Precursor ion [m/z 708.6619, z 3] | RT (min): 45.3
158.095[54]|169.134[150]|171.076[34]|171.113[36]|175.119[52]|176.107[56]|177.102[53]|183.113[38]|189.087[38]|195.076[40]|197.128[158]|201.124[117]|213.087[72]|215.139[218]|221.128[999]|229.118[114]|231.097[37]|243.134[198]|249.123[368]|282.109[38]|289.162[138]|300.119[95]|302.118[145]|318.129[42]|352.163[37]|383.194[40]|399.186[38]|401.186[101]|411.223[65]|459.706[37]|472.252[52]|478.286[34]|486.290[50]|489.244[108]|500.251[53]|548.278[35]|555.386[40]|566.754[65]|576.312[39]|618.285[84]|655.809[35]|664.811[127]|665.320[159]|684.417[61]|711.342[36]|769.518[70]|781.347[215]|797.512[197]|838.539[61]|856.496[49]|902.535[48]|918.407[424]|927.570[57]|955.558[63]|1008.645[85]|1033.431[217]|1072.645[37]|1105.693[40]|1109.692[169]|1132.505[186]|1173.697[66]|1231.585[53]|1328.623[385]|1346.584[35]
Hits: {"TFVETSMPVVDHYEAENR": "99%"}
Modified residues: none
Molecular formula: C92H138N24O32S
Share of listed intensity explained: 66%
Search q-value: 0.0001
From protein: Uridylate kinase (MMYC01_205046, A0A175W2S5)
Organism: Madurella mycetomatis
Peak labels: {"221.128": "a2", "918.407": "y7", "1328.623": "y11", "249.123": "b2", "1033.431": "y8", "781.347": "y6", "1132.505": "y9", "665.320": "b6", "197.128": "int PV", "169.134": "int PV-CO", "289.162": "y2", "664.811": "y11^2", "201.124": "int VE-CO", "229.118": "int VE", "489.244": "y4", "300.119": "int ETS-H2O", "618.285": "y5", "213.087": "int ET-H2O", "566.754": "y9^2", "411.223": "int PVVD", "158.095": "y1-NH3", "175.119": "y1", "318.129": "int ETS", "189.087": "int TS", "352.163": "int VDH", "231.097": "int ET", "459.706": "y7^2", "711.342": "int PVVDHY", "655.809": "y11-H2O^2", "171.076": "int TS-H2O"}

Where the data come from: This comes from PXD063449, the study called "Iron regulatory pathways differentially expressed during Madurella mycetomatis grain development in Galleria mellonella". organism=Madurella mycetomatis. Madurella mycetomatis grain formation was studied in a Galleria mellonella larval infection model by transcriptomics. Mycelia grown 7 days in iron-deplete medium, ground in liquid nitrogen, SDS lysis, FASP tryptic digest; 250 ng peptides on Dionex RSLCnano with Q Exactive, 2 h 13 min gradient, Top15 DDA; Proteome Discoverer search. Digestion of the proteins employed trypsin. The instrument in this experiment was Q Exactive; ions were fragmented by HCD.